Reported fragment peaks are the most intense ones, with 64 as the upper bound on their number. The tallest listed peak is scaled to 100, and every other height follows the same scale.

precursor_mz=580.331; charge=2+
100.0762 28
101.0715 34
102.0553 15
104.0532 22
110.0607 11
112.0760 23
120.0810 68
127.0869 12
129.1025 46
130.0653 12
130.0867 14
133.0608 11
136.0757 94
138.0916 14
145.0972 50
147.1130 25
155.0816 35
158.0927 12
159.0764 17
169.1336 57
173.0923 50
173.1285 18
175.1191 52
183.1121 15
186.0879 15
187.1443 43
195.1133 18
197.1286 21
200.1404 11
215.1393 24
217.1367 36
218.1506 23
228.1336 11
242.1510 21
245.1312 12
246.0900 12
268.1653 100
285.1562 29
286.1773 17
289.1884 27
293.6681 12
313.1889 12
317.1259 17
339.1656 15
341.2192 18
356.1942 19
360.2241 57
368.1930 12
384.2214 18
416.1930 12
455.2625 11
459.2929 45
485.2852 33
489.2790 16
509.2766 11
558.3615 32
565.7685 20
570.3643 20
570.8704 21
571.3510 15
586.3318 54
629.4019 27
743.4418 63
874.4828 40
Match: ATLMNAVVAAAK
Probability correct: 99%
Alternatives: -
Monoisotopic mass: 1158.6431 Da | Cleavages seen: 10 of 11 | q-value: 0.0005 | Precursor neutral mass: 1158.647 Da | Order taken from the database: A1-T2
Labelled peaks:
100.0762 28 ?
101.0715 34 ?
102.0553 15 ?
104.0532 22 immonium M
110.0607 11 ?
112.0760 23 ?
120.0810 68 ?
127.0869 12 ?
129.1025 46 y1-H2O
130.0653 12 ?
130.0867 14 y1-NH3
133.0608 11 ?
136.0757 94 ?
138.0916 14 ?
145.0972 50 a2
147.1130 25 y1
155.0816 35 b2-H2O
158.0927 12 ?
159.0764 17 ?
169.1336 57 ?
173.0923 50 b2
173.1285 18 ?
175.1191 52 ?
183.1121 15 ?
186.0879 15 ?
187.1443 43 ?
195.1133 18 ?
197.1286 21 ?
200.1404 11 y2-H2O
215.1393 24 ?
217.1367 36 ?
218.1506 23 y2
228.1336 11 ?
242.1510 21 internal VAA
245.1312 12 ?
246.0900 12 ?
268.1653 100 b3-H2O
285.1562 29 internal NAV
286.1773 17 b3
289.1884 27 y3
293.6681 12 ?
313.1889 12 internal VAAA
317.1259 17 internal MNA
339.1656 15 ?
341.2192 18 internal AVVA
356.1942 19 ?
360.2241 57 y4
368.1930 12 ?
384.2214 18 ?
416.1930 12 ?
455.2625 11 ?
459.2929 45 y5
485.2852 33 ?
489.2790 16 ?
509.2766 11 ?
558.3615 32 y6
565.7685 20 ?
570.3643 20 ?
570.8704 21 ?
571.3510 15 ?
586.3318 54 ?
629.4019 27 y7
743.4418 63 y8
874.4828 40 y9

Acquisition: The sample is from Arabidopsis thaliana. Cleaved with trypsin. Fragmentation was carried out by HCD, with Q Exactive HF-X as the instrument.